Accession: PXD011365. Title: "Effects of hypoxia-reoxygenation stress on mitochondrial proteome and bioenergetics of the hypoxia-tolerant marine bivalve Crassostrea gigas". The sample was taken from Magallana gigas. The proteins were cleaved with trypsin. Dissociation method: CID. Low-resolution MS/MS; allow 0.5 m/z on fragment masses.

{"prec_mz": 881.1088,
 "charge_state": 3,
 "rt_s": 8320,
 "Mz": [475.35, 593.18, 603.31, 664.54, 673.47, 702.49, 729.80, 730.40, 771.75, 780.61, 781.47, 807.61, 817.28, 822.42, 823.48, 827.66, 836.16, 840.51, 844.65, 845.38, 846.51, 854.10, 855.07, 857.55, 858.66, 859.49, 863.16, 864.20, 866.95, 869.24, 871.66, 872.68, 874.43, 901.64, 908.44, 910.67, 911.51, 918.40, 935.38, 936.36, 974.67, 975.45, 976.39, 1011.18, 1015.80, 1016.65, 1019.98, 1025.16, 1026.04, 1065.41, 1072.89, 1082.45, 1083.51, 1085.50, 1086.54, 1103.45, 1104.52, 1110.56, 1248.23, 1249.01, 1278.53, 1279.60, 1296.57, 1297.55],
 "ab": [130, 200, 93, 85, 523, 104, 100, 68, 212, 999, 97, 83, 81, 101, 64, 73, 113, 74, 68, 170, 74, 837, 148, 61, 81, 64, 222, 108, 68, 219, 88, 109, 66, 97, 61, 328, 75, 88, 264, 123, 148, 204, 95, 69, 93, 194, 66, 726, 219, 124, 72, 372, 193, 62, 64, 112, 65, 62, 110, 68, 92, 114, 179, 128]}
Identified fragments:
mz,ion
475.35,y4
603.31,y5
702.49,y6
817.28,y7
874.43,y8
975.45,y9
1103.45,y10
673.47,y12^2
729.80,y13^2
780.61,y14^2
854.10,y15^2
910.67,y16^2
974.67,y17^2
1025.16,y18^2
593.18,b5
822.42,b7
935.38,b8
1082.45,b9
1296.57,b11
1019.98,b18^2
1248.23,b22^2
1085.50,y10-H2O
1086.54,y10-NH3
918.40,b8-NH3
1065.41,b9-NH3
1278.53,b11-H2O
1279.60,b11-NH3
823.48,b7 iso1
936.36,b8 iso1
976.39,y9 iso1
1083.51,b9 iso1
1104.52,y10 iso1
1297.55,b11 iso1
Shortlist: {"SNYDITQLFTINQQTGDVQTNIK": "confident, 99%"}
Modifications: none
Elemental formula: C114H181N31O41
Theoretical neutral mass: 2640.3031 Da
Precursor mass error: +0.5 ppm
Explained intensity: 68%
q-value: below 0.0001
Source protein: Cadherin domain-containing protein (A0A8W8LX26)
Residues: 870-892
Species: Magallana gigas
Precursor neutral mass: 2640.305 Da
Residues the ladder does not order: S1-I5, N12-Q13, T20-I22